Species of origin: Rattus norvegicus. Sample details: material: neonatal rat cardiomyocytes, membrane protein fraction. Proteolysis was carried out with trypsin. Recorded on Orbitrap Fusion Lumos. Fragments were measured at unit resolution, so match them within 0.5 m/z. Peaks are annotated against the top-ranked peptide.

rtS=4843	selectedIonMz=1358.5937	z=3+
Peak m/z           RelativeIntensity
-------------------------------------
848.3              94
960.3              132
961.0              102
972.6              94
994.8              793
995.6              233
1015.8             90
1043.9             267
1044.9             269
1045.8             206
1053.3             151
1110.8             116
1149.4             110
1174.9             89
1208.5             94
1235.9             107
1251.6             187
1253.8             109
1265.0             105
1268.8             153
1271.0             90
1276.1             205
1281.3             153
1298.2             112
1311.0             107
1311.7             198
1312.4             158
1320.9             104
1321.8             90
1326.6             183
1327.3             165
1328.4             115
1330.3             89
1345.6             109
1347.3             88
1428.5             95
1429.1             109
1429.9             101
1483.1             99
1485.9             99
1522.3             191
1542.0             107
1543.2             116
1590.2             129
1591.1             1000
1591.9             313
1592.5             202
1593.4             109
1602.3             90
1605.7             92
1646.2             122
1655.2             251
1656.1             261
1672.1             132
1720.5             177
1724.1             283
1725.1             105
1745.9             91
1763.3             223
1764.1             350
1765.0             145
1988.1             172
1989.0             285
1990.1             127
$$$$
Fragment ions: y7 = 848.3, y17^2 = 960.3, y19^2 = 1053.3, y20^2 or y9 = 1110.8, y21^2 = 1174.9, y23^2 = 1311.0, y25^2 = 1428.5, y27^2 = 1542.0, y28^2 = 1590.2, y29^2 = 1655.2, y31^2 = 1763.3
Sequence: YSWLSEEPLNYASWQDGEPQHTGGC[Carbamidomethyl]AYVDVDGTWR - fairly confident, 90%
Modified residues: carbamidomethylation on C25
Calculated monoisotopic mass: 4072.7599 Da
Precursor mass error: -0.1 ppm
Bonds covered: 10 of 34
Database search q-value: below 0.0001
Measured neutral mass: 4072.759 Da